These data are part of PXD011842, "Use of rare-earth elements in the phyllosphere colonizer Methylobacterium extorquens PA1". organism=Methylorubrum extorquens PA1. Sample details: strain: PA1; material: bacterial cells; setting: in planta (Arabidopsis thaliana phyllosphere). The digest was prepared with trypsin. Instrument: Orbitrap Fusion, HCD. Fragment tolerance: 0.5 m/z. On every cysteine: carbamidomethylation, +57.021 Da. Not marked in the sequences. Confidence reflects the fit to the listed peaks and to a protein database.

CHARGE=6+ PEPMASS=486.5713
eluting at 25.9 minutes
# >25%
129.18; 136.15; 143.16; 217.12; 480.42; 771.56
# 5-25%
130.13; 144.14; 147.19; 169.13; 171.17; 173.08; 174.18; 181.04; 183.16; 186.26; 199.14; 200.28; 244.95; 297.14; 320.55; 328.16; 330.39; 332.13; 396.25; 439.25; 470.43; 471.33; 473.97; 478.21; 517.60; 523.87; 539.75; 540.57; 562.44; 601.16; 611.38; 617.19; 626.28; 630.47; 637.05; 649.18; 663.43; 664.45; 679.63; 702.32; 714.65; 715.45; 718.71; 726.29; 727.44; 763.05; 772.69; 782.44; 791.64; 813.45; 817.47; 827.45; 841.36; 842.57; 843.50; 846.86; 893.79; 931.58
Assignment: GIDENGRPIYDDANRPGDPAKSEDGKK
ID confidence: 90%
PTMs: none
Elemental formula: C121H192N38O46
Calculated mass: 2913.3853 Da
Mass error: -0.4 ppm
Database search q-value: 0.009
Peak annotations: 129.18 [y1-H2O+]; 136.15 [imm Y]; 143.16 [a2+]; 147.19 [y1+]; 171.17 [b2+]; 332.13 [y3+]; 396.25 [y7++]; 480.42 [y9++]; 562.44 [y16+++]; 663.43 [y6+]; 664.45 [y6+ M+1]; 791.64 [y7+]